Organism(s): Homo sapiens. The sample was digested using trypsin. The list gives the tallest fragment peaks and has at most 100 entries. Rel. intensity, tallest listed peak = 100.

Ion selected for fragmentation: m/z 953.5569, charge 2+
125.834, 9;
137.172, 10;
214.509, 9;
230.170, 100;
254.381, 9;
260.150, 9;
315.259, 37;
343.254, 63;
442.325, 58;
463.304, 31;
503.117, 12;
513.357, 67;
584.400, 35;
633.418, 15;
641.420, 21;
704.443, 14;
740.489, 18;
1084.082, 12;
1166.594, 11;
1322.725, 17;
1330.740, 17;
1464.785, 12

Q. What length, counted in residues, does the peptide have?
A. Residue count: 15.

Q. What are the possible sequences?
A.
#1 [TMT6plex]-IVAAGVGEFEAGISK[TMT6plex] 0.99

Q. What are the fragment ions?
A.
m/z 230.17: cleaved tag
m/z 513.36: b3
m/z 343.25: b1
m/z 442.33: b2
m/z 315.26: a1
m/z 584.40: b4
m/z 463.30: y2
m/z 641.42: b5
m/z 740.49: b6
m/z 1330.74: b12
m/z 1322.73: y11
m/z 633.42: y4
m/z 704.44: y5
m/z 1464.79: y13